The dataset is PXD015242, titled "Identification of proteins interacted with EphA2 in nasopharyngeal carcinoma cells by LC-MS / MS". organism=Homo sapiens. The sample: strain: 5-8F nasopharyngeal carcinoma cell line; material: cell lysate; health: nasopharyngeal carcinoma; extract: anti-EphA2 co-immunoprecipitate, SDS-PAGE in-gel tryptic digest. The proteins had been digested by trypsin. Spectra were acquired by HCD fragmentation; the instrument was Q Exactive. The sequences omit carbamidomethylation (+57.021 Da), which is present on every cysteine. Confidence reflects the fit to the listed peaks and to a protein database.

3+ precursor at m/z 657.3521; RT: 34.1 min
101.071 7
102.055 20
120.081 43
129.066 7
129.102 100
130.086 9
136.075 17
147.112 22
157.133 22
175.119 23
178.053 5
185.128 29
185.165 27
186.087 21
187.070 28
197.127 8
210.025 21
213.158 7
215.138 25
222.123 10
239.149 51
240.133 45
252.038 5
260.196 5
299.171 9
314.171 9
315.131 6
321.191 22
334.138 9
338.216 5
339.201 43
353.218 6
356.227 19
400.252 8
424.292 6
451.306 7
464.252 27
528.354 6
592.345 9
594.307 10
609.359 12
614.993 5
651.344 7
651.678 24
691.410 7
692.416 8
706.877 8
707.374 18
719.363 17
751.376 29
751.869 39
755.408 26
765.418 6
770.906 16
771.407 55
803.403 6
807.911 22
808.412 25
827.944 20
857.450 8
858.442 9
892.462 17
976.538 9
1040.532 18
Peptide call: QKVIGAGEFGEVYKGM(+15.99)LK - near certain, 99%
PTMs: oxidation on M16; Chemical formula: C89H144N22O26S; Theoretical neutral mass: 1969.0343 Da; Precursor error: +0.1 ppm; Matched intensity: 55%; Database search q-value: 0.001; Protein: Ephrin type-A receptor 2 (EPHA2, P29317); Position in protein: 616-633; Neutral mass: 1969.034 Da; Order taken from the database: Q1-K2, I4-E8, G10-V12, G15-M16
Fragment matches: 101.071: a1; 102.055: imm. E; 120.081: b2-H2O++; 129.102: y1-H2O; 130.086: y1-NH3; 136.075: imm. Y; 147.112: y1; 186.087: internal GAG; 239.149: b2-H2O; 240.133: b2-NH3; 260.196: y2; 299.171: internal IGAG; 315.131: internal GAGE; 334.138: internal GEF; 338.216: b3-H2O; 339.201: b3-NH3; 356.227: b3; 400.252: y4-CH4SO; 464.252: y4; 592.345: y5; 594.307: y10++; 651.344: parent-H2O+++; 651.678: parent-NH3+++; 691.410: y6-CH4SO; 755.408: y6; 765.418: b8-H2O; 807.911: y15++; 808.412: y15++ iso1; 857.450: y16++; 976.538: y9-CH4SO; 1040.532: y9